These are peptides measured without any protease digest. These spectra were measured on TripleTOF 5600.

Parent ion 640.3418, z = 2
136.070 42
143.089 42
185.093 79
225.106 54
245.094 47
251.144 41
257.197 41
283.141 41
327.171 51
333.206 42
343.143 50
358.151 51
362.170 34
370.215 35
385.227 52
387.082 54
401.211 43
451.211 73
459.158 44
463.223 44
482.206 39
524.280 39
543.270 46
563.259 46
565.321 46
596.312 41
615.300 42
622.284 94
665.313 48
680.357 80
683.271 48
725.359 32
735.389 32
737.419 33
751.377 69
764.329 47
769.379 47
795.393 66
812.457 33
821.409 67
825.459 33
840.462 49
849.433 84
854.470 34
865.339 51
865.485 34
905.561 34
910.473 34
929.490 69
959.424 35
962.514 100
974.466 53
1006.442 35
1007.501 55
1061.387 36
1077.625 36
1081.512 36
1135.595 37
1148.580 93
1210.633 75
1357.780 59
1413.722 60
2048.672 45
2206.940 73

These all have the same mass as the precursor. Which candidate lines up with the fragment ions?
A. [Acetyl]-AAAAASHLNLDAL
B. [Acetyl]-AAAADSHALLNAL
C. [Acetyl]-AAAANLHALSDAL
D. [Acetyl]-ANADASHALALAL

A, i.e. [Acetyl]-AAAAASHLNLDAL. Count of matched b and y ions: 7 for A, 3 for B, 4 for C and 1 for D.

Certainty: 99%
Interpreted peaks: 185.09 -> b2, 327.17 -> b4, 622.28 -> b7, 735.39 -> b8, 849.43 -> b9, 962.51 -> b10, 1148.58 -> b12, 1007.50 -> y10-NH3